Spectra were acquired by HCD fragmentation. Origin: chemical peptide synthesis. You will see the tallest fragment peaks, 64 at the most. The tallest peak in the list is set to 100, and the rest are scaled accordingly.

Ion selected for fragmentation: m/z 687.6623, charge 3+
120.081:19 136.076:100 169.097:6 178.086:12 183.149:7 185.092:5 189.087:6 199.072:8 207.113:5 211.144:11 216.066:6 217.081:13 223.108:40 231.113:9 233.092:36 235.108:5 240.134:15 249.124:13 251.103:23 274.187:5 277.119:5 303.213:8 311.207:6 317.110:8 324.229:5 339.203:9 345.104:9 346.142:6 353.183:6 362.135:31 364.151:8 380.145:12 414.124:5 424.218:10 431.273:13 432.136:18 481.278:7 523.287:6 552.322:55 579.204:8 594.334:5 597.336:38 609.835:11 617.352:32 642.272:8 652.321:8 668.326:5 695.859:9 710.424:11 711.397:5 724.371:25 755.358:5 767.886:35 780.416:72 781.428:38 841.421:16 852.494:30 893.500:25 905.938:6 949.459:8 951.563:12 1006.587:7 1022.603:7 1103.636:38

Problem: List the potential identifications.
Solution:
1. YSEFSGGDDPLIYWQRK	99%

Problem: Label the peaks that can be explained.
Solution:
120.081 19 Imm-F
136.076 100 Imm-Y
169.097 6 none
178.086 12 none
183.149 7 int PL-CO
185.092 5 none
189.087 6 int SE-CO
199.072 8 int SE-H2O
207.113 5 int FS-CO
211.144 11 int PL
216.066 6 none
217.081 13 int SE
223.108 40 a2
231.113 9 none
233.092 36 b2-H2O
235.108 5 int FS
240.134 15 none
249.124 13 int EF-CO
251.103 23 b2
274.187 5 none
277.119 5 int EF
303.213 8 y2
311.207 6 none
317.110 8 int SGGD
324.229 5 int PLI
339.203 9 none
345.104 9 int GGDD
346.142 6 int SEF-H2O
353.183 6 none
362.135 31 b3-H2O
364.151 8 int SEF
380.145 12 b3
414.124 5 none
424.218 10 none
431.273 13 y3
432.136 18 none
481.278 7 none
523.287 6 none
552.322 55 y8 2+
579.204 8 none
594.334 5 none
597.336 38 none
609.835 11 y9 2+
617.352 32 y4
642.272 8 none
652.321 8 none
668.326 5 none
695.859 9 y11 2+
710.424 11 none
711.397 5 none
724.371 25 y12 2+
755.358 5 none
767.886 35 y13 2+
780.416 72 y5
781.428 38 none
841.421 16 y14 2+
852.494 30 none
893.500 25 y6
905.938 6 y15 2+
949.459 8 y16 2+
951.563 12 none
1006.587 7 y7
1022.603 7 none
1103.636 38 y8

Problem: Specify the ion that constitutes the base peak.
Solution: That's Imm-Y at m/z 136.076, in other words the immonium ion of tyrosine.

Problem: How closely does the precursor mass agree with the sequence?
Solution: theoretical_mz=687.6619; error=+0.5 ppm.

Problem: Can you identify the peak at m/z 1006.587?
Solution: m/z 1006.587 is identified as y7, representing the last 7 residues (LIYWQRK), charge 1+.

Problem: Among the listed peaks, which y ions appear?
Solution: y2, y3, y4, y5, y6, y7, y8, y9, y11, y12, y13, y14, y15 and y16.